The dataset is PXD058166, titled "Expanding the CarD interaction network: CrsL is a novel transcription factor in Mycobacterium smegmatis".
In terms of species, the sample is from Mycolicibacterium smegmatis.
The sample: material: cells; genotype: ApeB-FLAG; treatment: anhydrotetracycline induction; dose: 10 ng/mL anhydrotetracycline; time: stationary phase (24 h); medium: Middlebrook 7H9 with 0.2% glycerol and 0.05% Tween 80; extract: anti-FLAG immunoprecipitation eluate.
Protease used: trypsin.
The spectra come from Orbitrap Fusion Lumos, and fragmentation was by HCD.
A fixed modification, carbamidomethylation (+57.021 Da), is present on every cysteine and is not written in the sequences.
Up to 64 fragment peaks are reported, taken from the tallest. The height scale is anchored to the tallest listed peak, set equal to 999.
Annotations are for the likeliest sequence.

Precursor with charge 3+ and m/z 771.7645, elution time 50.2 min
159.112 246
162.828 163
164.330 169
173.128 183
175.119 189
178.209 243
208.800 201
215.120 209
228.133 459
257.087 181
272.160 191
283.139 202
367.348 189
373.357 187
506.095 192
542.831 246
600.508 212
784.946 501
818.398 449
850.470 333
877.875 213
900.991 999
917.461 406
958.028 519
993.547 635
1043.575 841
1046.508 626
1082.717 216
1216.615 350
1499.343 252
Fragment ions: y16 2+ = 900.991, y19 2+ = 1043.575, y14 2+ = 784.946, b2 = 228.133, y15 2+ = 850.470, y9 2+ = 542.831, y1 = 175.119
Call: VQTAITMGQVAEPYIPLRAVR
ID confidence: 90%
Could also be: none
Calculated monoisotopic mass: 2312.2675 Da; Intensity explained: 36%; Backbone bonds with an ion: 6 of 20; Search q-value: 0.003; Species: Mycolicibacterium smegmatis; Measured neutral mass: 2312.272 Da; Order not fixed by the main ion series: V1-Q2, T3-I5, G8-E12, P13-V20
Another precursor seems to contribute: LITGIEVVDEATQR/2 at m/z 772.42, with y7 = 818.398, y8 = 917.461, y9 = 1046.508, y11 = 1216.615